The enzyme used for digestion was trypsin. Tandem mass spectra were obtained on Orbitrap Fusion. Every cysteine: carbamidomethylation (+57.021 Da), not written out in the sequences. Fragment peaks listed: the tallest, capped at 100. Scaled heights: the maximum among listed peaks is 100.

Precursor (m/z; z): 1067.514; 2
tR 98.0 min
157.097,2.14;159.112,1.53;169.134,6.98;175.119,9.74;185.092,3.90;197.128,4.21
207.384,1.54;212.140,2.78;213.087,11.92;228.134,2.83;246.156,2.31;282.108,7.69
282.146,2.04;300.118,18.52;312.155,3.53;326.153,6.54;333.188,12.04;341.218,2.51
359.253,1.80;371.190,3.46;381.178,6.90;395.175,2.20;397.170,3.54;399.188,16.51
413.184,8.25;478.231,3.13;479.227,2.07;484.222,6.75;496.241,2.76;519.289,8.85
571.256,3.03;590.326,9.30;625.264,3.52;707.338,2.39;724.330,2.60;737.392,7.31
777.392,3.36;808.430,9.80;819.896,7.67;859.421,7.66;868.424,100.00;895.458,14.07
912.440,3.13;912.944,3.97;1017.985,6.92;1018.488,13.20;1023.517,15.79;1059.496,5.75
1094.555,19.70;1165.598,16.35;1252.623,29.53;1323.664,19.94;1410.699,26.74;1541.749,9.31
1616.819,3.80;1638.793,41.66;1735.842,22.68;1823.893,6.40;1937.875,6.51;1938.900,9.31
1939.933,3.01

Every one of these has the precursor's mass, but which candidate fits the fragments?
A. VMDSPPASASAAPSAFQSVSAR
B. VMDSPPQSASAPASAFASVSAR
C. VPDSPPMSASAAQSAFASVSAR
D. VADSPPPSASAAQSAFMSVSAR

C. Matched b and y ions by option: 5 for A, 9 for B, 25 for C and 6 for D.

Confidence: high, 99%
What each peak is: 175.119 -> y1, 246.156 -> y2, 333.188 -> y3, 519.289 -> y5, 590.326 -> y6, 737.392 -> y7, 808.430 -> y8, 895.458 -> y9, 1023.517 -> y10, 1094.555 -> y11, 1165.598 -> y12, 1252.623 -> y13, 1323.664 -> y14, 1410.699 -> y15, 1541.749 -> y16, 1638.793 -> y17, 819.896 -> y17(2+), 1735.842 -> y18, 868.424 -> y18(2+), 1017.985 -> y21(2+), 197.128 -> b2, 312.155 -> b3, 399.188 -> b4, 496.241 -> b5, 724.330 -> b7, 859.421 -> y18-H2O(2+), 381.178 -> b4-H2O, 478.231 -> b5-H2O, 169.134 -> a2, 371.190 -> a4, 157.097 -> int(SP-CO), 185.092 -> int(SP), 213.087 -> int(PD), 282.108 -> int(PDS-H2O), 282.146 -> int(SPP), 300.118 -> int(PDS), 326.153 -> int(PPM), 397.170 -> int(PDSP), 413.184 -> int(SPPM), 484.222 -> int(PPMSA), 571.256 -> int(PPMSAS), 625.264 -> int(PDSPPM), 1018.488 -> y21(2+) M+1